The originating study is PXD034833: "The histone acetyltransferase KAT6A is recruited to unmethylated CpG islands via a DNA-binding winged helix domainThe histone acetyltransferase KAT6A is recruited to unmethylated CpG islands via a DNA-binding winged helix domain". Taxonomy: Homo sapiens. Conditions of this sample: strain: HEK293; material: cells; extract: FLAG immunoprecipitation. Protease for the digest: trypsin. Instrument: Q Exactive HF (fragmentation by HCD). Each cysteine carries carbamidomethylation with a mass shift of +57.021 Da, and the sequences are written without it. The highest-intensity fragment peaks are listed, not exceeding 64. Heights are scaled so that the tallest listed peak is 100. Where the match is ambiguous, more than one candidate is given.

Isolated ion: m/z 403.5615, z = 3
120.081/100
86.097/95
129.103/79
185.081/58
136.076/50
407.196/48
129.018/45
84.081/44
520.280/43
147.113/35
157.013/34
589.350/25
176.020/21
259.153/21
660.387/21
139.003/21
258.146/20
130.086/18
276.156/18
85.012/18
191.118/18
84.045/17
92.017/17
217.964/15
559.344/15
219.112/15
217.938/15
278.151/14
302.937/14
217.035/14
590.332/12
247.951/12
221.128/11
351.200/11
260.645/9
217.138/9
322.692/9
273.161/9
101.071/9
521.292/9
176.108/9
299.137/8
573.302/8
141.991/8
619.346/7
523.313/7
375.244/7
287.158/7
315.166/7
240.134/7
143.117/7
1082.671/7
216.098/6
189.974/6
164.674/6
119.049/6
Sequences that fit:
  FKVSQVIMEK 99%
Monoisotopic mass: 1207.6635 Da | Mass error: -0.7 ppm | Intensity explained: 49% | Bond coverage: 6 of 9 | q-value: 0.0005 | Protein: PC4 and SFRS1-interacting protein (PSIP1, O75475) | Protein positions: 406-415 | Precursor neutral mass: 1207.663 Da
Explained peaks: 84.045 imm E-H2O, 84.081 imm K-NH3, 86.097 imm L/I, 101.071 imm Q, 120.081 imm F, 129.103 y1-H2O, 130.086 y1-NH3, 147.113 y1, 258.146 y2-H2O, 260.645 y4 2+, 276.156 y2, 287.158 b5-NH3 2+, 315.166 internal VSQ, 375.244 b3, 407.196 y3, 520.280 y4, 573.302 b5-NH3, 590.332 b5, 619.346 y5